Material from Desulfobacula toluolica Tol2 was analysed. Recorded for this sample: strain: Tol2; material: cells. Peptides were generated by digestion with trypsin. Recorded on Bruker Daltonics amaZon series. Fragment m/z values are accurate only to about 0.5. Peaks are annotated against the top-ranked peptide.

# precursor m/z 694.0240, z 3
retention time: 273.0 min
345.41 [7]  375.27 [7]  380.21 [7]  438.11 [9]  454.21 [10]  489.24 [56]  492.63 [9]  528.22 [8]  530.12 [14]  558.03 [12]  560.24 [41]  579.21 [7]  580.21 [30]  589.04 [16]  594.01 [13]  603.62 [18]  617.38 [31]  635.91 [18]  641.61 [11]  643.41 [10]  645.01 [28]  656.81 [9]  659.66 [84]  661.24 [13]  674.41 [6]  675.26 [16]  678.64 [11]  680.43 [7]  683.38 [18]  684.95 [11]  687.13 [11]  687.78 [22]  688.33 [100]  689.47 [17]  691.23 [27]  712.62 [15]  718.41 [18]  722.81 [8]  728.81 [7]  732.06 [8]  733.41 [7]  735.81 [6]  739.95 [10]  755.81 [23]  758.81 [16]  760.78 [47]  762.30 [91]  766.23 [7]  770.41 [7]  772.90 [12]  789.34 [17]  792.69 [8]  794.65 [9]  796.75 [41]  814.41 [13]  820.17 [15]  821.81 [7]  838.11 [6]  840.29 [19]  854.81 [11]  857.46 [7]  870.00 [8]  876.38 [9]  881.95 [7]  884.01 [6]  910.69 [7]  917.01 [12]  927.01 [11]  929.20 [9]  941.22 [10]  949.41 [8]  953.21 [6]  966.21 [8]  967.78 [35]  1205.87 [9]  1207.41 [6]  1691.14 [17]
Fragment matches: 375.27 [y3] | 438.11 [y8^2] | 489.24 [y4] | 530.12 [y10^2] | 560.24 [y5] | 603.62 [b12^2] | 659.66 [b13^2] | 674.41 [y6-17] | 688.33 [precursor-18^3] | 691.23 [y6] | 760.78 [b15^2] | 762.30 [y7] | 796.75 [y15^2 or b16^2] | 857.46 [y8-18] | 881.95 [y17^2] | 967.78 [b19^2]
Candidate: FGIAVSSEVMAILAMANDLK
Match probability: 99%
Mods: none | Formula: C92H154N22O28S2 | Monoisotopic mass: 2079.0744 Da | Precursor mass error: -11.7 ppm | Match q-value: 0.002 | Protein's organism: Desulfobacula toluolica | Residues the ladder does not order: F1-I3, A4-M10, A11-I12, D18-L19